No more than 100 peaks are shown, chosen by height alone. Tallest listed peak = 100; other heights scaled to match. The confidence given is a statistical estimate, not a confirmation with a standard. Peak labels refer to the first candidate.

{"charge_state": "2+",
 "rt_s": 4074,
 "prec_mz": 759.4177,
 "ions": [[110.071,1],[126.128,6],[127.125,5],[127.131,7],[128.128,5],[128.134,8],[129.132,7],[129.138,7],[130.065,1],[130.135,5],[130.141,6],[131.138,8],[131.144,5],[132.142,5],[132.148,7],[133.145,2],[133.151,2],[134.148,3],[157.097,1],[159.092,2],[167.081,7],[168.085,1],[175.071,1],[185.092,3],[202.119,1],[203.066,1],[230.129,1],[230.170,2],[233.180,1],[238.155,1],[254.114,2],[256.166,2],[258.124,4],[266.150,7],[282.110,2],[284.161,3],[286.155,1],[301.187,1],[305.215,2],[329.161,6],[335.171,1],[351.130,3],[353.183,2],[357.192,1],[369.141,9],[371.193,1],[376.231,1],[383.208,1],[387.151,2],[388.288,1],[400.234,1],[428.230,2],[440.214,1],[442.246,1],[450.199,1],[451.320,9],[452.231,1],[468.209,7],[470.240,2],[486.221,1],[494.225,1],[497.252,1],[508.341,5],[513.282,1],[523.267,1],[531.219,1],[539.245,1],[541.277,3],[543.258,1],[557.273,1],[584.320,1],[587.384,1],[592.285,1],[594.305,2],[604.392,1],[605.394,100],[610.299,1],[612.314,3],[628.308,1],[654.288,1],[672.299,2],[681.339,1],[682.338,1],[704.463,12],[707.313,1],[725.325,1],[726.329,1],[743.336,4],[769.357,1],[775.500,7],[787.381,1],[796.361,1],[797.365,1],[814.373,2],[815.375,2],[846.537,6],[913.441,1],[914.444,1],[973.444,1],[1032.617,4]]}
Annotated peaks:
| m/z | ion |
|---|---|
| 451.320 | y1+ +K[TMTpro] |
| 508.341 | y2+ +G |
| 605.394 | y3+ +P |
| 704.463 | y4+ +V |
| 775.500 | y5+ +A |
| 846.537 | y6+ +A |
| 1032.617 | y7+ +W |
| 203.066 | b2+ +DS |
| 387.151 | b4+ +PS |
| 486.221 | b5+ +V |
| 672.299 | b6+ +W |
| 743.336 | b7+ +A |
| 814.373 | b8+ +A |
| 913.441 | b9+ +V |
| 587.384 | y3-H2O+ |
| 282.110 | b3-H2O+ |
| 369.141 | b4-H2O+ |
| 468.209 | b5-H2O+ |
| 654.288 | b6-H2O+ |
| 725.325 | b7-H2O+ |
| 796.361 | b8-H2O+ |
| 175.071 | a2+ |
| 157.097 | int. SP-CO |
| 167.081 | int. SP-H2O |
| 185.092 | int. SP |
| 230.129 | int. WA-CO |
| 258.124 | int. WA |
| 266.150 | int. PSV-H2O |
| 284.161 | int. PSV |
| 286.155 | int. VW |
| 329.161 | int. WAA |
| 357.192 | int. VWA |
| 371.193 | int. SPSV |
| 428.230 | int. VWAA |
| 470.240 | int. PSVW |
| 541.277 | int. PSVWA |
| 612.314 | int. PSVWAA |
| 159.092 | imm. W |
| 305.215 | intact tag |
| 126.128 | reporter ion |
| 127.125 | reporter ion |
| 127.131 | reporter ion |
| 128.128 | reporter ion |
| 128.134 | reporter ion |
| 129.132 | reporter ion |
| 129.138 | reporter ion |
| 130.135 | reporter ion |
| 130.141 | reporter ion |
| 131.138 | reporter ion |
| 131.144 | reporter ion |
| 132.142 | reporter ion |
| 132.148 | reporter ion |
| 133.145 | reporter ion |
| 133.151 | reporter ion |
| 134.148 | reporter ion |
| 168.085 | int. SP-H2O isotope |
Likeliest peptide: DSPSVWAAVPGK[TMTpro]
Estimated probability: 99%
PTMs: a TMTpro tag on K12; Calculated monoisotopic mass: 1516.8210 Da; Error: -0.1 ppm; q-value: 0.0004; Source protein: Profilin-1 (Pfn1, P62963); Location: 27-38; Precursor neutral mass: 1516.821 Da; Order not fixed by the main ion series: D1-S2, P3-S4

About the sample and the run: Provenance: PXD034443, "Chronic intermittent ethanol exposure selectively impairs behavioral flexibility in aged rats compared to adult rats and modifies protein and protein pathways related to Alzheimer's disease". Origin (species): Rattus norvegicus. Sample conditions: material: hippocampus; time: young adult (8 weeks old at start); tmt mix: ethanol gavage and water gavage rats; fraction: 23. Proteins were subjected to digestion with trypsin. Which instrument? Q Exactive HF.